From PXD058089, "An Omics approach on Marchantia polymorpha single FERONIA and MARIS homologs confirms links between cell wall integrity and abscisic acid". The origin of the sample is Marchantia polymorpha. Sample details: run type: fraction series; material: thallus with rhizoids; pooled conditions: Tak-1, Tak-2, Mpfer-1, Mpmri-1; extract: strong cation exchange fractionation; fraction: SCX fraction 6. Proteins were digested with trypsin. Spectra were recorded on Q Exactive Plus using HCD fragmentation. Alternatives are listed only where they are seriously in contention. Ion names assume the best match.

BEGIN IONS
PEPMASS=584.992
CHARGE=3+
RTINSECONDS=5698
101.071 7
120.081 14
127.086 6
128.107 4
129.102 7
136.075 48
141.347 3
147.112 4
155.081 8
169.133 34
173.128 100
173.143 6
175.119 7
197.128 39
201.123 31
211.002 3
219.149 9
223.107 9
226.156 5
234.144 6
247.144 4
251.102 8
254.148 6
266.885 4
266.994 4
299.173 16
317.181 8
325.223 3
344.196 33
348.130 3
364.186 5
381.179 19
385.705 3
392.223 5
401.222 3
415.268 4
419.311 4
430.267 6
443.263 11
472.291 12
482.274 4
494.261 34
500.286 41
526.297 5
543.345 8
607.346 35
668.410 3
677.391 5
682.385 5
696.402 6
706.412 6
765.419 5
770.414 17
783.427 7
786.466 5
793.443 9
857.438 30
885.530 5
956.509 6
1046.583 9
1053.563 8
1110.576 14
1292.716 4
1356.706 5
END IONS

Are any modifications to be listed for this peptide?
Yes, it has oxidation on M14.

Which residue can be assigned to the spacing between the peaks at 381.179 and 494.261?
The gap is 113.082, which matches leucine or isoleucine (L/I), residue mass 113.084.

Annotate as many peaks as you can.
- y1, 147.112
- y2, 234.144
- y3, 381.179
- y4, 494.261
- y5, 607.346
- y6, 770.414
- y6^2+, 385.705
- y7, 857.438
- y8, 956.509
- y9, 1053.563
- y10, 1110.576
- y12, 1356.706
- b2, 201.123
- y1-18, 129.102
- y3-64, 317.181
- y4-64, 430.267
- y5-64, 543.345
- y6-64, 706.412
- y7-64, 793.443
- y10-64, 1046.583
- y12-64, 1292.716
- b5-18, 526.297
- b7-18, 682.385
- a2, 173.128
- int GP-28, 127.086
- int GP, 155.081
- int VP-28, 169.133
- int VP, 197.128
- int VF-28, 219.149
- int SY-28, 223.107
- int VF, 247.144
- int SY, 251.102
- int VGP, 254.148
- int PVF, 344.196
- int SYL, 364.186
- int VPVF, 443.263
- int PVFVG, 500.286
- imm F, 120.081
- imm Y, 136.075

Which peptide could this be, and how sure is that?
TVPVFVGPVSYLIM[Oxidation]SK 0.99